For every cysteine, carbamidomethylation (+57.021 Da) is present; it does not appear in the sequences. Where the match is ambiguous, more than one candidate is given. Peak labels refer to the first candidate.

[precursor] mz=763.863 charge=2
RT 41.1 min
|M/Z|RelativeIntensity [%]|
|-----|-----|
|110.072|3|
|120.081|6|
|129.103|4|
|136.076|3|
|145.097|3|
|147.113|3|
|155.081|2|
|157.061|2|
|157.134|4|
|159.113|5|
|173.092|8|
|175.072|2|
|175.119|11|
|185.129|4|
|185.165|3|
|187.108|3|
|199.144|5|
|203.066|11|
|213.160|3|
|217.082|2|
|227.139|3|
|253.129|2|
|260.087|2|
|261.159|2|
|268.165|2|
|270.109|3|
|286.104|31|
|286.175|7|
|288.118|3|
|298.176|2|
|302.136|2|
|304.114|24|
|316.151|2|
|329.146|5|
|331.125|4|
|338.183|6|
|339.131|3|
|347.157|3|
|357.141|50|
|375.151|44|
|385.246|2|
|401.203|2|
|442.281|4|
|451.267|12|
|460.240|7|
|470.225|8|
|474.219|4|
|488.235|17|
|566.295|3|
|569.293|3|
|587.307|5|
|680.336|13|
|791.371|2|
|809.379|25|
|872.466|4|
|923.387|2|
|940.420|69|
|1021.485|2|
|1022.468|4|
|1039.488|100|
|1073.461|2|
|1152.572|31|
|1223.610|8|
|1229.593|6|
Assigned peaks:
ion	m/z
imm. Y	136.08
int(TA-28)	145.10
int(TA-18)	155.08
int(AI-28)	157.13
int(TA)	173.09
a2	175.07
y1	175.12
int(AI)	185.13
int(IV-28)	185.17
b2	203.07
int(IV)	213.16
int(DT)	217.08
int(TAI-18)	268.17
int(DTA-18)	270.11
b3-18	286.10
int(TAI)	286.18
int(DTA)	288.12
b3	304.11
y2	338.18
a4	347.16
b4-18	357.14
b4	375.15
int(TAIV)	385.25
int(DTAI)	401.20
y3	451.27
a5	460.24
b5-18	470.23
b5	488.24
y4	566.30
b6-18	569.29
b6	587.31
y5	680.34
y6-18	791.37
y6	809.38
y7-17	923.39
y7	940.42
y8-18	1021.49
y8-17	1022.47
y8	1039.49
y9	1152.57
y10	1223.61
Best candidate: SDTAIVMENDLYR (confident)
Modified residues: none
Elemental formula: C64H103N17O24S
Calculated monoisotopic mass: 1525.7083 Da
Intensity explained: 87%
Protein match: NADH-quinone oxidoreductase (nuoG, A0A6L9JWE0)
Residues: 561-573
Order not fixed by the main ion series: S1-D2

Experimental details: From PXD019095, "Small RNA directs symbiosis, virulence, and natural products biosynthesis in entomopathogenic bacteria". Sampled organism(s): Photorhabdus laumondii. Protease used: trypsin. Mass spectrometer: Q Exactive.